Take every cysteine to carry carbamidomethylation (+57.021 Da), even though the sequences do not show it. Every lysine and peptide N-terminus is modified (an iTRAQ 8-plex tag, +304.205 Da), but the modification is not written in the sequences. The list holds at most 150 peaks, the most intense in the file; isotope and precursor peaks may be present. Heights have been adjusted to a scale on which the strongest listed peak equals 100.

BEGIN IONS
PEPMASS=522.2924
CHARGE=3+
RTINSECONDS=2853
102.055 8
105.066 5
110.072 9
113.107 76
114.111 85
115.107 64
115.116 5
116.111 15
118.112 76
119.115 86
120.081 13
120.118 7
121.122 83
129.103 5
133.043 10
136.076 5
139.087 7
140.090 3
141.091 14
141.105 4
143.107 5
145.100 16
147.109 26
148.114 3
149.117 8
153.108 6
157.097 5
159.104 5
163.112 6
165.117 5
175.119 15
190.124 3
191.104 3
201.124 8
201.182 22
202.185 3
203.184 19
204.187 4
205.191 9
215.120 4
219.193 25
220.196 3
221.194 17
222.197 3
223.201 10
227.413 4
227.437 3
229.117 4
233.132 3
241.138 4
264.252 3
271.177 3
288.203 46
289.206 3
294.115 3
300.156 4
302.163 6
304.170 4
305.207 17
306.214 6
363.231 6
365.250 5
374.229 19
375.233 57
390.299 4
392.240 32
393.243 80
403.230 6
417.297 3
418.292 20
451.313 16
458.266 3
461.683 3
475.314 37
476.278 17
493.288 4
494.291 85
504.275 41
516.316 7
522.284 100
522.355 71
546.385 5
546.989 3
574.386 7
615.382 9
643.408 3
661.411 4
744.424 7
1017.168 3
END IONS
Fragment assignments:
175.119 y1
288.203 y2
403.230 y3
516.316 y4
615.382 y5
744.424 y6
418.292 b1
475.314 b2
574.386 b3
661.411 b4
271.177 y2-NH3
643.408 b4-H2O
390.299 a1
546.385 a3
102.055 imm E
133.043 imm C(cam)
113.107 tag reporter
114.111 tag reporter
115.107 tag reporter
115.116 tag reporter
116.111 tag reporter
118.112 tag reporter
119.115 tag reporter
120.118 tag reporter
121.122 tag reporter
289.206 y2 iso1
Proposed sequence: LGVSCEVIDLR
Est. probability: 99%
Modified residues: only the fixed ones; Molecular formula: C60[13C]7H117N18[15N]O21S; Calculated monoisotopic mass: 1563.8597 Da; Precursor mass error: -2.8 ppm; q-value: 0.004; Order not shown by the fragments: none

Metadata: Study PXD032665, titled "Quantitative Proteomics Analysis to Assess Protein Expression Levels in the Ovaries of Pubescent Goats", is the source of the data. Source species: Capra hircus. The study compares ovarian protein abundance between prepubertal and pubertal goats of an indigenous breed to find proteins linked to puberty onset. Left ovaries from three prepubertal and three pubertal goats were labelled with iTRAQ, pooled and analysed together by LC-MS/MS. The sample: strain: Anhui white goat; material: ovary; itraq mix: prepubertal and pubertal ovaries. The proteins underwent trypsin digestion. The mass spectrometer used for acquisition was Q Exactive HF.